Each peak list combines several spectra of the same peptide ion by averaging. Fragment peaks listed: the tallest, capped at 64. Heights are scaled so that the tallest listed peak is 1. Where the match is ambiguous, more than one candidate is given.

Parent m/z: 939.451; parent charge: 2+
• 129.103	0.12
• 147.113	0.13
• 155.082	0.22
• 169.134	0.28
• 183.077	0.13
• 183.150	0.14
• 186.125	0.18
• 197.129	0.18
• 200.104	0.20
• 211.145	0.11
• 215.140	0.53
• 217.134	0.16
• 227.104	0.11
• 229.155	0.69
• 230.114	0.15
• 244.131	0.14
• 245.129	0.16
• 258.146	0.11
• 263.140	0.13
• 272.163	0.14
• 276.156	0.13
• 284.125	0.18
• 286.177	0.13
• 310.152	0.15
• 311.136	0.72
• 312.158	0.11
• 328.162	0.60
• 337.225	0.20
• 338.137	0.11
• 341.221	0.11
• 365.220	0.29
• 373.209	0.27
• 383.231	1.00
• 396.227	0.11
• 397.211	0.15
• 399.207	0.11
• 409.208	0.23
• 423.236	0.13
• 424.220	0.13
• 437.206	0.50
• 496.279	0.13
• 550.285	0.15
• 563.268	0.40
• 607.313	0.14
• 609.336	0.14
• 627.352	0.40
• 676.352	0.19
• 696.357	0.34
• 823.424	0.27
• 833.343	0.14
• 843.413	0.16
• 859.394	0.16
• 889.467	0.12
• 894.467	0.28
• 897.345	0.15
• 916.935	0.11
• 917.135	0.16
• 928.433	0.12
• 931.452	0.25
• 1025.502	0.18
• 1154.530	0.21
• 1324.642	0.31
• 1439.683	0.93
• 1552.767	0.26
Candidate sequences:
1. Q[Gln->pyro-Glu]AQINGLEM[Oxidation]AFLSAEEK (prob. 0.99)
Mods: cyclisation to pyroglutamate on Q1 and oxidation on M9 | Chemical formula: C81H128N20O29S | Calculated monoisotopic mass: 1876.8877 Da | Taxon: Escherichia coli
Peak labels:
mz,ion
129.10,y1-18
147.11,y1
155.08,a2
183.08,b2
258.15,y2-18
276.16,y2
311.14,b3
396.23,a4
424.22,b4
563.27,y5
676.35,y6
823.42,y7
894.47,y8

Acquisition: Organism(s): Escherichia coli. Precursors were fragmented using HCD.